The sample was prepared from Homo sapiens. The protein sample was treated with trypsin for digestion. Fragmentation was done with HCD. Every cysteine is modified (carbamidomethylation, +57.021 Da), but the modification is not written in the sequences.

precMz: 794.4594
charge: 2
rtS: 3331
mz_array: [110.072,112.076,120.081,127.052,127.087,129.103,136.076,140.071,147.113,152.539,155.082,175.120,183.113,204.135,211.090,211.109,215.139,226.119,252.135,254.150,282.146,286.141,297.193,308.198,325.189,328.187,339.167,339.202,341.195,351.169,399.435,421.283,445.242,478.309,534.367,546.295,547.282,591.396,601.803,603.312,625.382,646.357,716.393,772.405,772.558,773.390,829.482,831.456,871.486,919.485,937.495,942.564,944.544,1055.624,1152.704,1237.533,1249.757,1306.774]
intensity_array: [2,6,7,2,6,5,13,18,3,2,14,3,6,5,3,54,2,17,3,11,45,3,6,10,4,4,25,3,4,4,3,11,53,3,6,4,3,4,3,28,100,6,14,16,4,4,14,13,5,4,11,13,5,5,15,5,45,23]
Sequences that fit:
  (ac)-PAAGPPLLLLGTPGSGK [0.99]
PTMs: acetylation on the N-terminus
Chemical formula: C73H122N18O21
Bond coverage: 13 of 16
Protein: ATPase SWSAP1 (SWSAP1, Q6NVH7)
Residues: 2-18
Organism: Homo sapiens
Measured neutral mass: 1586.904 Da
Explained peaks:
147.11 → y1 +K
204.14 → y2 +G
445.24 → y5 +PGS
546.30 → y6 +T
603.31 → y7 +G
716.39 → y8 +L
829.48 → y9 +L
942.56 → y10 +L
1152.70 → y12 +PL
1249.76 → y13 +P
625.38 → y13++
1306.77 → y14 +G
140.07 → b1 +(ac)-P
211.11 → b2 +A
282.15 → b3 +A
339.17 → b4 +G
646.36 → b7 +PPL
129.10 → y1-H2O
112.08 → a1
183.11 → a2
254.15 → a3
127.09 → internal GP-CO
155.08 → internal GP
226.12 → internal AGP
252.14 → internal GPP
308.20 → internal PPL
421.28 → internal PPLL
534.37 → internal PPLLL